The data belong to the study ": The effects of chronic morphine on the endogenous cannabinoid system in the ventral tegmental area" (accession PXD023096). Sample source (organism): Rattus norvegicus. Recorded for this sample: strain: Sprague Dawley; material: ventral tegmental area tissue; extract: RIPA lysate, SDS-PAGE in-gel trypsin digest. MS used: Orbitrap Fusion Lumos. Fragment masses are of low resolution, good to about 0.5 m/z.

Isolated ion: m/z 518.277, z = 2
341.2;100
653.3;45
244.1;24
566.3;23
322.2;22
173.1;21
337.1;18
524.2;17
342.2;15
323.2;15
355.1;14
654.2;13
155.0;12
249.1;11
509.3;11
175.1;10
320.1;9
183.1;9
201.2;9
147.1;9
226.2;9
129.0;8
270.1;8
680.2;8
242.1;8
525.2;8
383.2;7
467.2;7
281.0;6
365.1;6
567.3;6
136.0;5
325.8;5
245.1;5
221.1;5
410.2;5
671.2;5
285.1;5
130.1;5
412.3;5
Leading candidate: [Ammonia-loss]-QASISGPAPPK, very strong, 99%
PTMs: ammonia loss on the N-terminus
Formula: C46H74N12O15
Monoisotopic mass: 1034.5397 Da
Matched intensity: 57%
Organism: Rattus norvegicus
Annotation:
y3 341.2
y7 653.3
y2 244.1
y6 566.3
a4 355.1
y7 M+1 654.2
a2 155.0
b2 183.1
y1 147.1
y2-H2O 226.2
y1-H2O 129.0
b3 270.1
a3 242.1
b4 383.2
b4-H2O 365.1
y6 M+1 567.3
y4 412.3